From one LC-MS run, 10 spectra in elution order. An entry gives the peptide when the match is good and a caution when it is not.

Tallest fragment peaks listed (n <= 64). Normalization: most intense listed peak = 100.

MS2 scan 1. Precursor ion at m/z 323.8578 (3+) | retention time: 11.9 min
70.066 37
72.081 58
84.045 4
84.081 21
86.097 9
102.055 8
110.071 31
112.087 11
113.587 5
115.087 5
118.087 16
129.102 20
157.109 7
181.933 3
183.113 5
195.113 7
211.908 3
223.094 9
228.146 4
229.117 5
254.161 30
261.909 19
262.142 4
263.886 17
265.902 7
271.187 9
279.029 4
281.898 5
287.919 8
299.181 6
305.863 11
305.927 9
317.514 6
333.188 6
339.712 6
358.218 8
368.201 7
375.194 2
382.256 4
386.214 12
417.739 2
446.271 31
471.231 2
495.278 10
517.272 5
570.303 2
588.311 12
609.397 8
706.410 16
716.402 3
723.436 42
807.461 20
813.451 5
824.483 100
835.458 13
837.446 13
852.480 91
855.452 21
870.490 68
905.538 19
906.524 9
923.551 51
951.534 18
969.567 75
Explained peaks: imm P at 70.066, imm V at 72.081, imm E-H2O at 84.045, imm K-NH3 at 84.081, imm E at 102.055, imm R-NH3 at 112.087, y1 at 118.087, y2-H2O at 229.117, b2 at 254.161, b3 at 382.256, b7-H2O²⁺ at 417.739, internal ARNE at 471.231, y4 at 517.272, y5-H2O at 570.303, y5 at 588.311, b5 at 609.397, b6-NH3 at 706.410, y6 at 716.402, b6 at 723.436, y7 at 813.451, a7 at 824.483, b7-NH3 at 835.458, b7 at 852.480
Peptide call: RPKARNEV, near certain, 99%
Calculated monoisotopic mass: 968.5516 Da
Order not shown by the fragments: none

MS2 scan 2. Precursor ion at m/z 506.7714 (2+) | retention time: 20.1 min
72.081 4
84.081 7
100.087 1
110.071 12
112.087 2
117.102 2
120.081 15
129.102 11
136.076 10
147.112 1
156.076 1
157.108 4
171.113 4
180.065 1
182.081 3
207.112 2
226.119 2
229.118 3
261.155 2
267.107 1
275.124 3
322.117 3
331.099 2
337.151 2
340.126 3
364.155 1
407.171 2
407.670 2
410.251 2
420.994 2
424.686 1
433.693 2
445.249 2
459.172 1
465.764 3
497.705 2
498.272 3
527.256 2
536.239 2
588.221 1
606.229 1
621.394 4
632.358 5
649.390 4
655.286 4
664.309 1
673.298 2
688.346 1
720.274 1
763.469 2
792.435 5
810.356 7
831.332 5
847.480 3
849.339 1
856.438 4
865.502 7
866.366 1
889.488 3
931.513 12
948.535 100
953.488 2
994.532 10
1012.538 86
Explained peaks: imm R-NH3 at 112.087, y3 at 364.155, a6 at 621.394, b6 at 649.390, y6 at 688.346, y8-CH4SO at 792.435, y8 at 856.438, precursor at 1012.538
Peptide call: RPAPARPTM[+15.9949], very likely, 90%
Calculated monoisotopic mass: 1011.5284 Da
Order not shown by the fragments: P2-A3, P4-R6, P7-M9

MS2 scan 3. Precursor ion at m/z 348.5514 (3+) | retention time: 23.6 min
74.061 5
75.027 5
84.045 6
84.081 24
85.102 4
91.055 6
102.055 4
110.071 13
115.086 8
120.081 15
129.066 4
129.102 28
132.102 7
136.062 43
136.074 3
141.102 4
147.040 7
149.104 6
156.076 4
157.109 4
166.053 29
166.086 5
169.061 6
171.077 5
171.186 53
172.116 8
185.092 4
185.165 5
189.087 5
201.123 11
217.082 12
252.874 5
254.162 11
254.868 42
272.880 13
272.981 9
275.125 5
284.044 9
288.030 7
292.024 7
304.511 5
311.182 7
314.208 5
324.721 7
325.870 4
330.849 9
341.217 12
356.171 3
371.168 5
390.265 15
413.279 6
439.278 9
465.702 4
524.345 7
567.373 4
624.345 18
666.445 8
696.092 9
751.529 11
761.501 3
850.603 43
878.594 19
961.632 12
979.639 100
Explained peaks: imm K-NH3 at 84.081, y1-CH4SO at 102.055, y1 at 166.053, y2-CH4SO at 201.123, b2 at 254.162, b3 at 311.182, y3-CH4SO at 314.208, b6-H2O²⁺ at 324.721, b7²⁺ at 390.265, y4-CH4SO at 413.279, b4 at 439.278, b5 at 567.373, b6 at 666.445, a8 at 850.603, b8 at 878.594
Peptide call: RPGKKVLVM[+15.9949], very likely, 90%
Calculated monoisotopic mass: 1042.6321 Da
Order not shown by the fragments: R1-P2

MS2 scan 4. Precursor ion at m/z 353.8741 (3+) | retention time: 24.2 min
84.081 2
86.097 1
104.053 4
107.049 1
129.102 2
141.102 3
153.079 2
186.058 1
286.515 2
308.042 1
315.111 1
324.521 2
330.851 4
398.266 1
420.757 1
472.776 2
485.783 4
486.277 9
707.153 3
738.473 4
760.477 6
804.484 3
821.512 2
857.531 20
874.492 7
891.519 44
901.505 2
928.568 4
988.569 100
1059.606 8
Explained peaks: imm K-NH3 at 84.081, imm L/I at 86.097, imm M at 104.053, a2 at 141.102, y8-H2O²⁺ at 485.783, y8-NH3²⁺ at 486.277, internal PSLRRK at 738.473, y6 at 804.484, y7-NH3 at 874.492, y7 at 891.519, y8 at 988.569, precursor at 1059.606
Peptide call: APSLRRKTM, very likely, 90%
Calculated monoisotopic mass: 1058.6019 Da
Order not shown by the fragments: L4-M9

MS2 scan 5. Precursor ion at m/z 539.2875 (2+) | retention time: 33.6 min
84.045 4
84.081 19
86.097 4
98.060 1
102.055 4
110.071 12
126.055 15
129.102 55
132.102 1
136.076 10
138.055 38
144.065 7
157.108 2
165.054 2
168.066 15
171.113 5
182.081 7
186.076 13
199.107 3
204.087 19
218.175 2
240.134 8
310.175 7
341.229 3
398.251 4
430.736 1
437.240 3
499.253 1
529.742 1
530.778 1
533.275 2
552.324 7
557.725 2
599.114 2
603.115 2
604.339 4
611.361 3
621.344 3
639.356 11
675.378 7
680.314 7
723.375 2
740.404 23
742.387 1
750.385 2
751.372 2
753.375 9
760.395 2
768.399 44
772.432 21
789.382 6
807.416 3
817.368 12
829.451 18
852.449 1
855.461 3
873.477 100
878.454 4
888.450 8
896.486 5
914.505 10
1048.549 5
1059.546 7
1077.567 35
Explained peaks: imm E-H2O at 84.045, imm K-NH3 at 84.081, imm L/I at 86.097, imm E at 102.055, imm Y at 136.076, y1 at 182.081, y2 at 310.175, b3 at 341.229, b4 at 398.251, precursor-NH3²⁺ at 530.778, b6 at 552.324, a7 at 611.361, b7-H2O at 621.344, b7 at 639.356, a8 at 740.404, b8-H2O at 750.385, b8-NH3 at 751.372, b8 at 768.399, b9 at 896.486, precursor at 1077.567
Peptide call: RLAGPGSEKY, near certain, 99%
Calculated monoisotopic mass: 1076.5615 Da
Order not shown by the fragments: R1-A3, P5-G6

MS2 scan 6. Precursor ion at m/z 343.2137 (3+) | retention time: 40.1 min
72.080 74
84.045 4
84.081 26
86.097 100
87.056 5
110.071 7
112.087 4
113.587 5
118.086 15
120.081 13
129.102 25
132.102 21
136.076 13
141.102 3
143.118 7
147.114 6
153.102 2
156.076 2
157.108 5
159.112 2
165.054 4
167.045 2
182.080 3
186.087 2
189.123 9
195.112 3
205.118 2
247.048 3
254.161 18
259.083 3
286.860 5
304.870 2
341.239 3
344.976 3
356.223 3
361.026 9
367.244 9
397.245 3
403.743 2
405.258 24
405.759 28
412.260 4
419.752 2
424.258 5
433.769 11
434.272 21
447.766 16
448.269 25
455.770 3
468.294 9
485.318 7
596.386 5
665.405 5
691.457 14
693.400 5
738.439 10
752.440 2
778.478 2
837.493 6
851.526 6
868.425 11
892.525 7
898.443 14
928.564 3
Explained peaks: imm V at 72.080, imm K-NH3 at 84.081, imm L/I at 86.097, imm N at 87.056, imm R-NH3 at 112.087, y1 at 118.086, y2 at 205.118, b2 at 254.161, b3 at 367.244, b7-NH3²⁺ at 403.743, b7²⁺ at 412.260, b4 at 468.294, b5 at 596.386, b6-H2O at 691.457, b8-H2O at 892.525
Peptide call: RPLTKINSV, near certain, 99%
Calculated monoisotopic mass: 1026.6186 Da
Order not shown by the fragments: R1-P2, I6-N7

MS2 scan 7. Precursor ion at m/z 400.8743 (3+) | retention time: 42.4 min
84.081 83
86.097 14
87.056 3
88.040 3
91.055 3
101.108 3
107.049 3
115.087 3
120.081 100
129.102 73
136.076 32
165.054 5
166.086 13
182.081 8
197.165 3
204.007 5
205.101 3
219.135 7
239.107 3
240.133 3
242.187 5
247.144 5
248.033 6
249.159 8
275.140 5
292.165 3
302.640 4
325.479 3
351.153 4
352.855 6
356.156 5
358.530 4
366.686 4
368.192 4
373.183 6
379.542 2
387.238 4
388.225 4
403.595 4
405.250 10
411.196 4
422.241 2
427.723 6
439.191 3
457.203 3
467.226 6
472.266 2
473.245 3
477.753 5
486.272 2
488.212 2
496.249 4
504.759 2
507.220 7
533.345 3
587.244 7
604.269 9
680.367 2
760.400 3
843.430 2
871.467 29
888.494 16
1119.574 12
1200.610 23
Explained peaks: imm K-NH3 at 84.081, imm L/I at 86.097, imm N at 87.056, a1 at 101.108, imm F at 120.081, imm Y at 136.076, y1 at 166.086, b2-NH3 at 275.140, b2 at 292.165, internal PSGN at 356.156, precursor-CH4SO³⁺ at 379.542, b3-H2O at 387.238, b3-NH3 at 388.225, b3 at 405.250, y5-CH4SO at 507.220, b4 at 533.345, y6-CH4SO at 604.269, b8-NH3 at 871.467, b8 at 888.494, precursor at 1200.610
Peptide call: KYLKPSGNM[+15.9949]F, near certain, 99%
Calculated monoisotopic mass: 1199.6009 Da
Order not shown by the fragments: K1-Y2, P5-N8

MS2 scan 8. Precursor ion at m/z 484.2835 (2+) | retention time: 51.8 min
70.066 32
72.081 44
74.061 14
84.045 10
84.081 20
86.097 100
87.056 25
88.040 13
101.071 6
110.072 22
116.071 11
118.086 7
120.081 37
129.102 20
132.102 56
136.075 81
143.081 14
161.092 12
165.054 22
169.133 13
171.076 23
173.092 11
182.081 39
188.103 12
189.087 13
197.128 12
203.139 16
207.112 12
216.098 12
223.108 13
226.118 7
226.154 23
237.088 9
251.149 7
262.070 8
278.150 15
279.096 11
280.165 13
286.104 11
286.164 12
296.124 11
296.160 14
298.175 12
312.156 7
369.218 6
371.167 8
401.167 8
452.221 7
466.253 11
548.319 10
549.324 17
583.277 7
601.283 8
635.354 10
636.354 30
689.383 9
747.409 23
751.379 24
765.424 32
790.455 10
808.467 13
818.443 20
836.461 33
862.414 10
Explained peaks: imm E-H2O at 84.045, imm K-NH3 at 84.081, imm L/I at 86.097, imm H at 110.072, y1 at 132.102, y2 at 203.139, internal GSA at 216.098, b7-H2O at 747.409, b7 at 765.424, a8 at 808.467, b8-H2O at 818.443, b8 at 836.461
Peptide call: KLHLEGSAL, likely, 75%; else another sequence or form, long shot, 25%

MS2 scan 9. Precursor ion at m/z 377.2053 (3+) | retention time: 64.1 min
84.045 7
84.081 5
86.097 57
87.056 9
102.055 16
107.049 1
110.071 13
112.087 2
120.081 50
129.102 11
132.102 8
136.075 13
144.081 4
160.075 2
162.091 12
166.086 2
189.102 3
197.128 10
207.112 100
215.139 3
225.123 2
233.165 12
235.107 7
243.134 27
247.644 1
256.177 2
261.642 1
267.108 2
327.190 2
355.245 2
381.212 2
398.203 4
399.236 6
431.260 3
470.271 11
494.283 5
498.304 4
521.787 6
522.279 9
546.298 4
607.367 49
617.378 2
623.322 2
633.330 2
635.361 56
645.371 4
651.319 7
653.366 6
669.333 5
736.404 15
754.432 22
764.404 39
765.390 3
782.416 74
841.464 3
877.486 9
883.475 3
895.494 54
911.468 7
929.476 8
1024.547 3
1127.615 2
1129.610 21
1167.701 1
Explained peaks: imm E-H2O at 84.045, imm L/I at 86.097, imm E at 102.055, imm H at 110.071, imm R-NH3 at 112.087, imm F at 120.081, y1 at 132.102, a2 at 207.112, b2 at 235.107, y2-H2O at 243.134, internal RV at 256.177, internal HE at 267.108, y5²⁺ at 327.190, y3 at 398.203, internal IER at 399.236, internal IERV at 498.304, y8²⁺ at 521.787, internal ERVH at 522.279, b5 at 633.330, y5-H2O at 635.361, y5 at 653.366, y6-H2O at 764.404, y6-NH3 at 765.390, y6 at 782.416, y7-H2O at 877.486, y7 at 895.494, y8-H2O at 1024.547
Peptide call: SFIERVHEL, near certain, 99%
Calculated monoisotopic mass: 1128.5928 Da
Order not shown by the fragments: H7-E8

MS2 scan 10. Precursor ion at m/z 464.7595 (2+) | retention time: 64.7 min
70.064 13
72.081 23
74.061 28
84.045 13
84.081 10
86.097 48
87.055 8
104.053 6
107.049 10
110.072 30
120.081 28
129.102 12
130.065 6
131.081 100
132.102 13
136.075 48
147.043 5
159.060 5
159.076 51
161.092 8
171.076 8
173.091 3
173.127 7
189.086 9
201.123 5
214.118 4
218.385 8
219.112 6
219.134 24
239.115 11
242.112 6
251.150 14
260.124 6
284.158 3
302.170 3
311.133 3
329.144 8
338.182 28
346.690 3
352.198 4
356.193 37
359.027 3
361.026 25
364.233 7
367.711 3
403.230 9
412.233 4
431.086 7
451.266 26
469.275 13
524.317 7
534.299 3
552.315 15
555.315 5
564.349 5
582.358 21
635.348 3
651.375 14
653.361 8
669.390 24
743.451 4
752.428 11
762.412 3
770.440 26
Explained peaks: imm V at 72.081, imm T at 74.061, imm L/I at 86.097, imm H at 110.072, a2 at 131.081, b2 at 159.076, internal TS-CO at 161.092, internal TS-H2O at 171.076, internal AT at 173.091, internal TS at 189.086, y2-H2O at 201.123, y2 at 219.134, internal HT at 239.115, b3-H2O at 242.112, internal LH at 251.150, b3 at 260.124, internal TSL-H2O at 284.158, internal TSL at 302.170, b4-H2O at 329.144, y3-H2O at 338.182, b7-H2O²⁺ at 346.690, internal LHT at 352.198, y3 at 356.193, internal LLH at 364.233, y8-H2O²⁺ at 412.233, y4-H2O at 451.266, y4 at 469.275, b6-H2O at 555.315, y5-H2O at 564.349, y5 at 582.358, y6-H2O at 651.375, y6 at 669.390, y7-H2O at 752.428, y7 at 770.440
Peptide call: SATSLLHTV, near certain, 99%
Calculated monoisotopic mass: 927.5025 Da
Order not shown by the fragments: S1-A2, T8-V9

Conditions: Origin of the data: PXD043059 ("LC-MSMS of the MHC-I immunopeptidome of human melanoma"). The biological material was derived from Homo sapiens. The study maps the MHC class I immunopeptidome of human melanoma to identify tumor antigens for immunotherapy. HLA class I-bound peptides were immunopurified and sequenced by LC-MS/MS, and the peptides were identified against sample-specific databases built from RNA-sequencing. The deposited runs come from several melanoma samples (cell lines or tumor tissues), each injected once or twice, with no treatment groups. Experimental condition: extract: MHC class I immunoprecipitated peptides. Keep in mind that nobody digested this sample with a protease before measuring it. The mass spectrometer was orbitrap.